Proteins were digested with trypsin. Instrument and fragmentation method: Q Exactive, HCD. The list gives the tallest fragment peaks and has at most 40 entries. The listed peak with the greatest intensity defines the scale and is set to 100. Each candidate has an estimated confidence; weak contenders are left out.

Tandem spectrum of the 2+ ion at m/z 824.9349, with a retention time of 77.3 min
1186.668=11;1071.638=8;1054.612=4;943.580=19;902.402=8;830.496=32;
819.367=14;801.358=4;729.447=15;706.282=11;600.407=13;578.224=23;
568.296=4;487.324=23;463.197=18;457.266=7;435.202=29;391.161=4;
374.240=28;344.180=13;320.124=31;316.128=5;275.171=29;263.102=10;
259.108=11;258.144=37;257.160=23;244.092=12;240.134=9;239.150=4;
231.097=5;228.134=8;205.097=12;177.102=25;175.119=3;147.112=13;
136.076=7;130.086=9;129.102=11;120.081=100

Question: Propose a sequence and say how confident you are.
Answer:
  [-17.0265]-QFGFDQLTELLVQK: high

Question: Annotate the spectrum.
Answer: immonium F (120.081), y2-NH3 (258.144), y7 (830.496), internal GFD (320.124), y2 (275.171), a4 (435.202), y3 (374.240), internal FG-CO (177.102), y2-H2O (257.160), b5 (578.224), y4 (487.324), y8 (943.580), b4 (463.197), y6 (729.447), b7 (819.367), y1 (147.112), y5 (600.407), internal LTE (344.180), internal DQ (244.092), internal FG (205.097), b2 (259.108), y10 (1186.668), y1-H2O (129.102), b6 (706.282), internal FD (263.102), y1-NH3 (130.086), internal VQ (228.134), y9 (1071.638), b8-H2O (902.402), internal LTEL (457.266), b3 (316.128), internal TE (231.097), y9-NH3 (1054.612), b7-H2O (801.358), internal FDQ (391.161)

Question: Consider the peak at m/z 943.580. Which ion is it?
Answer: The ion y8 accounts for m/z 943.580: the last 8 residues (LTELLVQK), charge 1+.

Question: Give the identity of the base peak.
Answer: At m/z 120.081: immonium F, corresponding to the immonium ion of phenylalanine.

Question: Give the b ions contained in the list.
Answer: b2, b3, b4, b5, b6 and b7.